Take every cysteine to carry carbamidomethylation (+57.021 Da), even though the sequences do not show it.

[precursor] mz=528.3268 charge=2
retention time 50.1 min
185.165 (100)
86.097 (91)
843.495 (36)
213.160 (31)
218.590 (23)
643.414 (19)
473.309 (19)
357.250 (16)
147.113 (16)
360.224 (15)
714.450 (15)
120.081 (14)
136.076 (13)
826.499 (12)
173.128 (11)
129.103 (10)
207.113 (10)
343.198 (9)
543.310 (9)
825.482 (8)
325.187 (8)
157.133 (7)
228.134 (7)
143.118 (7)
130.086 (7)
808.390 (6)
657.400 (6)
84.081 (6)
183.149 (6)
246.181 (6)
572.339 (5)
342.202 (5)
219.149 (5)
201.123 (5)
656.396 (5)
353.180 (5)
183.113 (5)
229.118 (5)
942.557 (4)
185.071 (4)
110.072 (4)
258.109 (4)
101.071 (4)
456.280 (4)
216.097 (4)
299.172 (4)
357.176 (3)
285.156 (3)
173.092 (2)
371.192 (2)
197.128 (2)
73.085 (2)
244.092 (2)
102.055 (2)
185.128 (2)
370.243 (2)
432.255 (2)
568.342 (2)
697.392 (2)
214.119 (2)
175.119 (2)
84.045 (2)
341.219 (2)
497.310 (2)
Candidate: LVEAGILNVK
Estimated probability: 0.99
Next best: none close
Elemental formula: C48H86N12O14 | Calculated monoisotopic mass: 1054.6386 Da | Precursor error: +0.4 ppm | Share of listed intensity explained: 67% | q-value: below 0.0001 | Neutral mass: 1054.639 Da | Residues the ladder does not order: G5-I6
What each peak is:
m/z 147.11: y1
m/z 246.18: y2
m/z 360.22: y3
m/z 473.31: y4
m/z 643.41: y6
m/z 714.45: y7
m/z 843.50: y8
m/z 942.56: y9
m/z 213.16: b2
m/z 342.20: b3
m/z 129.10: y1-H2O
m/z 130.09: y1-NH3
m/z 343.20: y3-NH3
m/z 456.28: y4-NH3
m/z 825.48: y8-H2O
m/z 185.17: a2
m/z 201.12: int VE-CO
m/z 214.12: int NV
m/z 228.13: int LN
m/z 229.12: int VE
m/z 258.11: int EAG
m/z 341.22: int ILN
m/z 357.18: int VEAG
m/z 371.19: int EAGI
m/z 84.05: immonium E-H2O
m/z 84.08: immonium K-NH3
m/z 86.10: immonium L/I
m/z 102.06: immonium E

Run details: Organism of origin: Drosophila melanogaster. Conditions of this sample: material: flight muscle. The protease used was trypsin. Instrument used: Q Exactive HF. Fragmentation used: HCD.